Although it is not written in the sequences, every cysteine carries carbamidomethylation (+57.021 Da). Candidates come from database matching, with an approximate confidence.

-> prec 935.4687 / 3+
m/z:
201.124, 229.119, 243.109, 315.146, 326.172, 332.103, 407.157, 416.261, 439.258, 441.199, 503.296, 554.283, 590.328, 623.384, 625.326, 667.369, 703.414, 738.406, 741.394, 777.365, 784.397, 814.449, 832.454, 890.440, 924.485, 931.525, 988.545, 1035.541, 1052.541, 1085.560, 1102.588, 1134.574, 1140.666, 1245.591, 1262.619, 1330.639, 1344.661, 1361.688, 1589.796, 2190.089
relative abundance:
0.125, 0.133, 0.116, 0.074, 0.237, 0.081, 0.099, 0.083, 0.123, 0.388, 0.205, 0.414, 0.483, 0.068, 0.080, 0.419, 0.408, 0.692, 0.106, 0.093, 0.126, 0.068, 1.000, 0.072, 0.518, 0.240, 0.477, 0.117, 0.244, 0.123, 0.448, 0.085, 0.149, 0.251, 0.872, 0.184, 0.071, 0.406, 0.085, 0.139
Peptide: DPLDILAWQYDIVCNGVELSSGAIR
Reliability: 0.99
Calculated mass: 2803.3851 Da | Explained intensity: 89% | Cleavages seen: 19 of 24 | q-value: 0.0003 | Source protein: Aspartate--tRNA ligase (aspS, A0ABY3Z2Y7)
Peak annotations: 201.124 = int LS | 229.119 = int LD | 315.146 = int WQ | 326.172 = b3 | 332.103 = int CNG | 407.157 = int QYD | 416.261 = y4 | 439.258 = int PLDI | 441.199 = b4 | 503.296 = y5 | 554.283 = b5 | 590.328 = y6 | 667.369 = b6 | 703.414 = y7 | 738.406 = b7 | 814.449 = y8-H2O | 832.454 = y8 | 924.485 = b8 | 931.525 = y9 | 988.545 = y10 | 1052.541 = b9 | 1085.560 = y11-NH3 | 1102.588 = y11 | 1245.591 = y12-NH3 | 1262.619 = y12 | 1330.639 = b11 | 1344.661 = y13-NH3 | 1361.688 = y13 | 1589.796 = y15

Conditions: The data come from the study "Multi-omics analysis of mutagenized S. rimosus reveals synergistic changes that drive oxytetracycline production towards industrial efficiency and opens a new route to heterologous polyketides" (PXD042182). The sample analysed here came from Streptomyces rimosus subsp. rimosus. Recorded for this sample: material: cells. The protease here was trypsin. The peptides were measured on Q Exactive HF. Fragment m/z values are singly charged equivalents where a charge could be assigned, and as recorded otherwise.